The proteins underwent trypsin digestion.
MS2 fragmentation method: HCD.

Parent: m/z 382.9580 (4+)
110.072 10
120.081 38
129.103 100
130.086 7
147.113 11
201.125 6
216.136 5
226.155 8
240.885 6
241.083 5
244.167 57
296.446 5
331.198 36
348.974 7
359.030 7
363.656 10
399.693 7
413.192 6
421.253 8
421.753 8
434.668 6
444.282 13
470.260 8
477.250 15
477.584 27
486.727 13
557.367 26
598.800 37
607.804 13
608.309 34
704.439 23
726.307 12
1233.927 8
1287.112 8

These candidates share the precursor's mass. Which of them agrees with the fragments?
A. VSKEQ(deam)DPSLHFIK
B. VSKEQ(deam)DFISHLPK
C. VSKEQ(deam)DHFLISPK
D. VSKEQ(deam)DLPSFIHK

C.

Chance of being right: 0.99
Peak labels: {"110.072": "H immonium", "120.081": "F immonium", "129.103": "y1-H2O", "130.086": "y1-NH3", "147.113": "y1", "201.125": "IS internal", "216.136": "SK internal", "226.155": "y2-H2O", "244.167": "y2", "331.198": "y3", "413.192": "b7²⁺", "421.253": "y7²⁺", "421.753": "y7²⁺ iso1", "444.282": "y4", "477.250": "y12³⁺", "486.727": "b8²⁺", "557.367": "y5", "598.800": "y10-H2O²⁺", "607.804": "y10²⁺", "704.439": "y6"}